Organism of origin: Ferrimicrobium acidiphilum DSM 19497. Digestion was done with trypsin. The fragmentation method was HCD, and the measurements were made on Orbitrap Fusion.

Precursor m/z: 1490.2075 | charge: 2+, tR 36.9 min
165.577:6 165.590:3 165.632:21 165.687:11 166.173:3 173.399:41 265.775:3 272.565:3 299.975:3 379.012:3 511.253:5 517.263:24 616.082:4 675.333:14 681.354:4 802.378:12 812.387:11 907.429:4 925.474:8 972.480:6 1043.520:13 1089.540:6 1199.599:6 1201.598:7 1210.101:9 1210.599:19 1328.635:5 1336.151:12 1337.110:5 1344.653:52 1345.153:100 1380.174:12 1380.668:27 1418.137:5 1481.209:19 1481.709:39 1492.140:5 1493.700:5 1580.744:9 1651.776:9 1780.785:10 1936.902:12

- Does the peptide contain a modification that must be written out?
  Negative.

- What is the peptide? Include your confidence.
  1. GYAPGDQIGLAGVEASYQNYLHGTPGSEK	very strong, 99%

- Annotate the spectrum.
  {"511.253": "internal PGDQI", "517.263": "y5", "675.333": "y7", "802.378": "b8", "812.387": "y8", "925.474": "y9", "972.480": "b10", "1043.520": "b11", "1089.540": "y21^2+", "1199.599": "b13", "1201.598": "y23-NH3^2+", "1210.101": "y23^2+", "1210.599": "y23^2+ 13C", "1328.635": "b14", "1336.151": "y26-NH3^2+", "1344.653": "y26^2+", "1345.153": "y26^2+ 13C", "1380.174": "y27^2+", "1380.668": "y27^2+ 13C", "1481.209": "precursor-H2O^2+", "1481.709": "precursor-NH3^2+", "1493.700": "y13", "1580.744": "y14", "1651.776": "y15", "1936.902": "y18"}

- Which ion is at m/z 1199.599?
  At m/z 1199.599 the ion is b13, which denotes the first 13 residues (GYAPGDQIGLAGV), charge 1+.

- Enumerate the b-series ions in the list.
  b8, b10, b11, b13 and b14.

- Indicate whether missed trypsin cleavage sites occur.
  No site was missed.